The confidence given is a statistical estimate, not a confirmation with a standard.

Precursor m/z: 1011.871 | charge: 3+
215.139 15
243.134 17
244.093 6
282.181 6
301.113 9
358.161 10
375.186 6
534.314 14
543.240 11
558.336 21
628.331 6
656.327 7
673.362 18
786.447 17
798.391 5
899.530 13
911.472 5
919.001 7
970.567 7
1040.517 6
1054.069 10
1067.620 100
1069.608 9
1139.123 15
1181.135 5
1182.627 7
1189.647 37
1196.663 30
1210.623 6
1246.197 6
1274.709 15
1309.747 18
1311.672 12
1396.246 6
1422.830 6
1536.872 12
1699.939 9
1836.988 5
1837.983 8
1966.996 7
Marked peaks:
558.336: y5
673.362: y6 +D
786.447: y7 +I
899.530: y8 +L
970.567: y9 +A
1067.620: y10 +P
534.314: y10(2+)
1196.663: y11 +E
1309.747: y12 +L
1422.830: y13 +L
1536.872: y14 +N
1699.939: y15 +Y
1836.988: y16 +H
919.001: y16(2+)
1054.069: y19(2+) +GNV
1139.123: y21(2+) +GL
1189.647: y22(2+) +T
1246.197: y23(2+) +I
1274.709: y24(2+) +G
1396.246: y26(2+) +DQ
243.134: b2 +LE
358.161: b3 +D
543.240: b5 +QG
656.327: b6 +I
1966.996: b18
1181.135: b22(2+)
215.139: a2
628.331: a6
244.093: DQ internal
282.181: PAL internal
301.113: DQG internal
1837.983: y16 isotope
Proposed peptide: LEDQGITGLGNVHYNLLEPALIDAAIQR
Confidence: very strong, 99%
Chemical formula: C134H217N37O43
Protein match: Phosphoenolpyruvate carboxykinase (ATP) (pckA, A1B5Z2)
Position in protein: 12-39
Protein's organism: Paracoccus denitrificans
Measured neutral mass: 3032.591 Da
Order not fixed by the main ion series: L1-E2, G8-L9, G10-V12, A24-R28

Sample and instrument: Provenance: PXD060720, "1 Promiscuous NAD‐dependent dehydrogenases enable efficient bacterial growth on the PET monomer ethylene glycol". Sample origin: Paracoccus denitrificans SD1. The sample: material: cells. The digesting enzyme was trypsin. Data were collected with HCD fragmentation on Orbitrap Exploris 480.